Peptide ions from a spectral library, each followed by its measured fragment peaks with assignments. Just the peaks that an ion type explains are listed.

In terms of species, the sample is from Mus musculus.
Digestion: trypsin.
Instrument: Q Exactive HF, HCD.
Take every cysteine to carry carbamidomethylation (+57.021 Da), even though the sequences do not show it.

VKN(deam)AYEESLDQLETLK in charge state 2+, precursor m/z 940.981
<peaks>
130.086   0.231 (y1-NH3)
136.076   0.603 (imm(Y))
147.113   0.343 (y1)
201.124   0.139 (int(SL))
211.144   0.117 (b2-NH3)
215.139   0.171 (int(TL))
228.170   0.596 (b2)
260.197   0.236 (y2)
293.113   0.227 (int(YE))
343.199   0.359 (b3)
361.246   0.287 (y3)
414.237   0.170 (b4)
490.291   0.209 (y4)
706.340   0.167 (b6)
731.429   0.315 (y6)
846.454   0.312 (y7)
882.946   0.153 (y15-NH3++)
891.442   0.272 (y15++)
931.970   0.282 (parent-H2O++)
959.550   0.215 (y8)
1046.581   0.503 (y9)
1150.512   0.175 (b10)
1175.610   0.360 (y10)
1286.646   0.138 (y11-H2O)
1304.657   0.447 (y11)
1467.703   0.537 (y12)
1520.686   0.169 (b13)
1538.757   0.606 (y13)
1621.746   0.121 (b14)
1636.765   0.233 (y14-NH3)
1653.777   1.000 (y14)
</peaks>
Certainty: very high